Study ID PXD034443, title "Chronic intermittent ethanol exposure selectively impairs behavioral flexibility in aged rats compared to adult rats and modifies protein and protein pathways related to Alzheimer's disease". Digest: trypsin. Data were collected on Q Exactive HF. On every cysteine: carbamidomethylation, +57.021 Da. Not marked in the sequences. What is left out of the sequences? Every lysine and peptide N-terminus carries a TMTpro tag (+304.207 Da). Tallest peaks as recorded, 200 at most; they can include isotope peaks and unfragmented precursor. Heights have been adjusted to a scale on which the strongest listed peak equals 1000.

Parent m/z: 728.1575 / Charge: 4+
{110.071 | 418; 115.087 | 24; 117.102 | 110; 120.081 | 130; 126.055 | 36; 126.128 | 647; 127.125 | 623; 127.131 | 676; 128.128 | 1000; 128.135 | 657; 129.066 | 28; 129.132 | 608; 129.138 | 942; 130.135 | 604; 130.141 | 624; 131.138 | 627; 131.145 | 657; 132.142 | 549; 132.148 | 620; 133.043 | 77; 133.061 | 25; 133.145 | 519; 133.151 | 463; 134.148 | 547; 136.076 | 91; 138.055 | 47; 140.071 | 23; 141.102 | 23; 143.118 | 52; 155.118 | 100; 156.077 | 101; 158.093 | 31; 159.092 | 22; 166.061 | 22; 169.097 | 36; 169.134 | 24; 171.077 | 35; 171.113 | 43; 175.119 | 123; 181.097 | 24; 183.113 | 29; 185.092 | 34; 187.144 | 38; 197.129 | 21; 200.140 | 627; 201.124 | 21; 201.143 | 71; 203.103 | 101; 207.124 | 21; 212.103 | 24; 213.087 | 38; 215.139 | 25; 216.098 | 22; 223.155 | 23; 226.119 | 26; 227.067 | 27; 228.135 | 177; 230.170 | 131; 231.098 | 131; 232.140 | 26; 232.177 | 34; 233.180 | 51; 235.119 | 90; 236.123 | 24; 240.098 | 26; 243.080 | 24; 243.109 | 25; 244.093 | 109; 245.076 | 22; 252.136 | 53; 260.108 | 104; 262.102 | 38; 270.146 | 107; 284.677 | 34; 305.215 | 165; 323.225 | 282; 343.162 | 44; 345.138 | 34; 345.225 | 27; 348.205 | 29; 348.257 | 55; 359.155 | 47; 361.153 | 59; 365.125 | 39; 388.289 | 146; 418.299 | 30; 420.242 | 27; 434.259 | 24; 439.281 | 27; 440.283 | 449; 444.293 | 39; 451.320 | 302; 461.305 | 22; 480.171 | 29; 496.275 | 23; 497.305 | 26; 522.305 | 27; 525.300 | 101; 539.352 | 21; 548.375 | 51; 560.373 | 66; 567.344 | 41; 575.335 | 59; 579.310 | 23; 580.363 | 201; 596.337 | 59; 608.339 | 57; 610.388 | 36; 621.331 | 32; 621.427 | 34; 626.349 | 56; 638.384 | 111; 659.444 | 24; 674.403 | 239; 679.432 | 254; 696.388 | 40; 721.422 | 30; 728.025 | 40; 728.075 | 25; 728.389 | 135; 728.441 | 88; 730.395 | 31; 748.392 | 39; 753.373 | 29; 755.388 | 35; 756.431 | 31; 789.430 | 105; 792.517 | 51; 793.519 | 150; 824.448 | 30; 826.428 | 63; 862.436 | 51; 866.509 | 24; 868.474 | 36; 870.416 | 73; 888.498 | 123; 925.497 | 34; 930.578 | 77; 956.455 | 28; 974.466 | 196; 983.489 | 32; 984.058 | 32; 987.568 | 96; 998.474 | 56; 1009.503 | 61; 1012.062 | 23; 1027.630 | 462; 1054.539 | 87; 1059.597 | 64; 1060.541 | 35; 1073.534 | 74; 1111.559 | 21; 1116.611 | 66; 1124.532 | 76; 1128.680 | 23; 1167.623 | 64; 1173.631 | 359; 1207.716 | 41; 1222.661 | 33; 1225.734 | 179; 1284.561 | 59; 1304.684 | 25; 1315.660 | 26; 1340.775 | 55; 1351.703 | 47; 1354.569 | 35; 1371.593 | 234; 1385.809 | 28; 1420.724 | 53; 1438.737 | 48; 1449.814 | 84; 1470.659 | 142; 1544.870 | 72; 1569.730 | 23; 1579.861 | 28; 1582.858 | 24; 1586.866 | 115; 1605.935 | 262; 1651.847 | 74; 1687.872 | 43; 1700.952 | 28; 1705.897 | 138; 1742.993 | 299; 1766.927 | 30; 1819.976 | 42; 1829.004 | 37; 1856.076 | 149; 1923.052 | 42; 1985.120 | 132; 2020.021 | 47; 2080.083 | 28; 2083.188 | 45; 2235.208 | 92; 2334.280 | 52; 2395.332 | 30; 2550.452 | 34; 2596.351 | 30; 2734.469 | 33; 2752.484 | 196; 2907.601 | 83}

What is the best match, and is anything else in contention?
{"TEQYVELHKGEVVDVMVIGR": "high, 99%"}

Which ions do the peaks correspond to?
128.128 -> reporter; 129.138 -> reporter; 127.131 -> reporter; 131.145 -> reporter; 128.135 -> reporter; 126.128 -> reporter; 131.138 -> reporter; 130.141 -> reporter; 127.125 -> reporter; 132.148 -> reporter; 129.132 -> reporter; 130.135 -> reporter; 132.142 -> reporter; 134.148 -> reporter; 133.145 -> reporter; 133.151 -> reporter; 110.071 -> imm H; 1173.631 -> y11; 1742.993 -> y13; 1605.935 -> y12; 674.403 -> y6; 305.215 -> tag ion; 1856.076 -> y14; 1985.120 -> y15; 175.119 -> y1; 888.498 -> y8; 789.430 -> y7; 987.568 -> y9; 136.076 -> imm Y; 1054.539 -> b6; 1116.611 -> y10; 1167.623 -> b7; 826.428 -> b4; 575.335 -> y5; 1923.052 -> b11; 444.293 -> y4; 925.497 -> b5; 984.058 -> y15-H2O++; 158.093 -> y1-NH3; 756.431 -> int. HKGE; 345.225 -> y3; 232.140 -> y2; 1304.684 -> b8

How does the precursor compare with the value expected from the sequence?
Calculated m/z: 728.1567; error: +1.1 ppm.

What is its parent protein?
Gephyrin (Gphn, Q03555), residues 748 to 767.

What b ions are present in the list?
b4, b5, b6, b7, b8 and b11.

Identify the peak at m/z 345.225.
The ion at m/z 345.225 is y3, corresponding to the last 3 residues (IGR), charge 1+.